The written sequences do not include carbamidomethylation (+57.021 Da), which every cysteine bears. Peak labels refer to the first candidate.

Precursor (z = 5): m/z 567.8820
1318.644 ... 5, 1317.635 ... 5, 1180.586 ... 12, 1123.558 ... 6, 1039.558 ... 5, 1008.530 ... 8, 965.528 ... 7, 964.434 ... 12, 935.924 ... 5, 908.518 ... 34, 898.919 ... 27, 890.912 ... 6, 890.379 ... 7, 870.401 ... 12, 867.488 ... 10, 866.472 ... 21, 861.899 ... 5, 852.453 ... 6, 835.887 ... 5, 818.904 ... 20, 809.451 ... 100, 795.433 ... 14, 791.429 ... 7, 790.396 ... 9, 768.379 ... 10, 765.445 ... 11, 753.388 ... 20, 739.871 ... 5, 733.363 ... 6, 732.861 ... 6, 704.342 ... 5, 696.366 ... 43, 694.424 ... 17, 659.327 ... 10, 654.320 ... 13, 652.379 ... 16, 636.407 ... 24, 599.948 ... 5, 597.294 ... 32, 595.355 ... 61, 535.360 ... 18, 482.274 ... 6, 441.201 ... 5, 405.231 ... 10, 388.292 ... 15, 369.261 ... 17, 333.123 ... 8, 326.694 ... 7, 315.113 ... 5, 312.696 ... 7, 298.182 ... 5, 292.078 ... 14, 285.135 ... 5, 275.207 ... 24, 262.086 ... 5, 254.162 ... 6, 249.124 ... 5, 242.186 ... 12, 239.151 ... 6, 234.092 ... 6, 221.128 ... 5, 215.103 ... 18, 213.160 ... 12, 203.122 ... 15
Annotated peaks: none made
Best match: no confident match

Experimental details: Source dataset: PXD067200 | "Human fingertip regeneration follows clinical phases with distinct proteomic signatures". Sample source (organism): Homo sapiens. Sample conditions: material: wound fluid; clinical group: fingertip amputation wound; treatment: silicone finger cap. enzyme=trypsin. Spectra from Q Exactive HF.